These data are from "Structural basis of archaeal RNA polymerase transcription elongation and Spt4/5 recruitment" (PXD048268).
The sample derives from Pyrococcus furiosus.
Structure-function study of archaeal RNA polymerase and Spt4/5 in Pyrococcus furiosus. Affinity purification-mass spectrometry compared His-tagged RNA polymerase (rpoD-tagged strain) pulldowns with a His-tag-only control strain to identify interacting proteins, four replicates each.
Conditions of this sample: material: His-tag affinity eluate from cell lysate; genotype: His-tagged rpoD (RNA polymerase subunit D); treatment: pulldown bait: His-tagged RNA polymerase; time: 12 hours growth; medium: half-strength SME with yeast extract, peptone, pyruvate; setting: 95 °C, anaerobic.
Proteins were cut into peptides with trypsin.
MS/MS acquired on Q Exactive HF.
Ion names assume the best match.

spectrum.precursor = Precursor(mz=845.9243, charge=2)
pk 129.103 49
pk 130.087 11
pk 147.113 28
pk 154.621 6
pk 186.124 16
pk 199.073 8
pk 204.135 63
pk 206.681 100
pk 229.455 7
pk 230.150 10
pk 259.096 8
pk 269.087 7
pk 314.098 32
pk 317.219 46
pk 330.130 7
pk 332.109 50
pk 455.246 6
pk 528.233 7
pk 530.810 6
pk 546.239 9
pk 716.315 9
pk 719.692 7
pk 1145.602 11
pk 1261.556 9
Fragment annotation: 147.113 y_1; 204.135 y_2; 317.219 y_3; 1145.602 y_10; 332.109 b_3; 546.239 b_5; 1261.556 b_11; 129.103 y_1-H2O; 130.087 y_1-NH3; 186.124 y_2-H2O; 199.073 b_2-H2O; 314.098 b_3-H2O; 528.233 b_5-H2O; 230.150 int TK; 330.130 int EEA
Peptide call: DTDLTKEEAEEILGK
Match confidence: 90%
Modifications: none | Calculated mass: 1689.8309 Da | Mass error: +1.9 ppm | Share of listed intensity explained: 70% | Cleavages seen: 6 of 14 | Protein match: non-specific serine/threonine protein kinase (PFDSM3638_01835, A0A5C0XTL3) | Residues: 204-218 | Protein's organism: Pyrococcus furiosus | Neutral mass: 1689.834 Da | Order taken from the database: D1-D3, L4-T5, K6-E11